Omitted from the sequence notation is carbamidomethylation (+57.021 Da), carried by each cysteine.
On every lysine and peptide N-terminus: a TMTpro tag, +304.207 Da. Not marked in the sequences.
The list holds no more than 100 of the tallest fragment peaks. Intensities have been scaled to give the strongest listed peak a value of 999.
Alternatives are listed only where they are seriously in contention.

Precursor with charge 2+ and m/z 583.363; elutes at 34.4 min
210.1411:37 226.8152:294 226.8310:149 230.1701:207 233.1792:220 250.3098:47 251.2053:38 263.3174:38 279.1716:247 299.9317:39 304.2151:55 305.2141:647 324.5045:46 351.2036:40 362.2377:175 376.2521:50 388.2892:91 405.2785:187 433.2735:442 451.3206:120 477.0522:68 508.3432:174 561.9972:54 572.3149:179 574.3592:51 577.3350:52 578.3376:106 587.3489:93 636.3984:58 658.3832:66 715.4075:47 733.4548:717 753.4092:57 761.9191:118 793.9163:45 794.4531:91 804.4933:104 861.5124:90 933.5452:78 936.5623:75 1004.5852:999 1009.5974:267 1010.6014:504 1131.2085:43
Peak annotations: y_1 451.3206; y_2 508.3432; y_5 733.4548; b_1 376.2521; b_2 433.2735; b_5 658.3832; b_6 715.4075; a_2 405.2785; p-18(2+) 574.3592; tag ion 305.2141
Leading candidate: AGAGPGK
Probability: 80%
Could also be: other [20%]
Precursor neutral mass: 1164.711 Da

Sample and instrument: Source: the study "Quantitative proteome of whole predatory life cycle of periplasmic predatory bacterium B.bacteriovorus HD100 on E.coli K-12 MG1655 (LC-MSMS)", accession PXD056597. The biological material was derived from Bdellovibrio bacteriovorus HD100. Proteolysis: trypsin. Data acquired on Orbitrap Fusion Lumos.